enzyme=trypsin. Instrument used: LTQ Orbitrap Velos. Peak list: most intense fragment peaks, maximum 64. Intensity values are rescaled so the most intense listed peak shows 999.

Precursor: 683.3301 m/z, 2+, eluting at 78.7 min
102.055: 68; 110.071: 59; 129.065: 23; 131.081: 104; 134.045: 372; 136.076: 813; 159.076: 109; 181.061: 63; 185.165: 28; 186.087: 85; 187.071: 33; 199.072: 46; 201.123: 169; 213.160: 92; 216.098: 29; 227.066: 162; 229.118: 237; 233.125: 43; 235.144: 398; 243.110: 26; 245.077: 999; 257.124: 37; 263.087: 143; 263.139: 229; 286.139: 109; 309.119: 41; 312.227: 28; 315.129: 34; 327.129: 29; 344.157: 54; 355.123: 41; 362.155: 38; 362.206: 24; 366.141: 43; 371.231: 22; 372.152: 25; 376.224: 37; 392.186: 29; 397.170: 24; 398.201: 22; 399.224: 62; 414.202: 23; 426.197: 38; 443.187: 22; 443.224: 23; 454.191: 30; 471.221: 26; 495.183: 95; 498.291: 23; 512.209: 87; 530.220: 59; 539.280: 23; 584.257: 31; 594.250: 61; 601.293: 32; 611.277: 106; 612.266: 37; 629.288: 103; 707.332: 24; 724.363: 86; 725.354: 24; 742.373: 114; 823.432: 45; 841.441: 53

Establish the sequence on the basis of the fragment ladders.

Since the precursor at m/z 683.3301 has charge 2+, its neutral mass is 1364.646 Da.

With water plus a proton (19.018) as the starting point, the y ladder from the C-terminus reads:
y1 134.045: +115.027 = D
y2 263.087: +129.042 = E
y3 362.155: +99.068 = V
Last y ion to whole peptide (MH+): 1003.50 = unidentified residues

b-ion series, N-terminus onward, starting at 1.007 (a proton):
b2 159.076: +158.069 = a gap that fits A + S, or G + T (order open)
b3 216.098: +57.022 = G
b4 344.157: +128.059 = Q
b 530.220: +186.063 = a gap that fits W, or A + D, or E + G (order open)
b 629.288: +99.068 = V
b 742.373: +113.085 = L/I
b 841.441: +99.068 = V

Across the two ladders, b 841.441 to the complement of y 362.155: 163.06 = Y

What the steps support is <158.069>GQ<186.063>VLVYVED; they leave the rest open. Any L could be I.

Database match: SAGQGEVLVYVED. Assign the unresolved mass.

158.069 = SA (calculated 158.069)
186.063 = GE (calculated 186.064)
Its calculated mass is 1364.646 Da, and the precursor gives 1364.646.

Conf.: 99%
Fragment assignments: imm. E 102.055, internal-AG 129.065, a2 131.081, y1 134.045, imm. Y 136.076, b2 159.076, internal-VL-CO 185.165, internal-GQ 186.087, internal-GE 187.071, internal-EV-CO 201.123, internal-VL 213.160, b3 216.098, internal-EV 229.118, internal-VY-CO 235.144, internal-GQG 243.110, y2-H2O 245.077, internal-AGQ 257.124, y2 263.087, internal-VY 263.139, internal-GEV 286.139, internal-VLV 312.227, internal-QGE 315.129, b4-NH3 327.129, b4 344.157, y3 362.155, internal-VYV 362.206, internal-GQGE 372.152, internal-LVY 376.224, internal-GEVL 399.224, b6-H2O 512.209, b6 530.220, a7 601.293, b7-H2O 611.277, b7-NH3 612.266, b7 629.288, b8-H2O 724.363, b8 742.373, b9-H2O 823.432, b9 841.441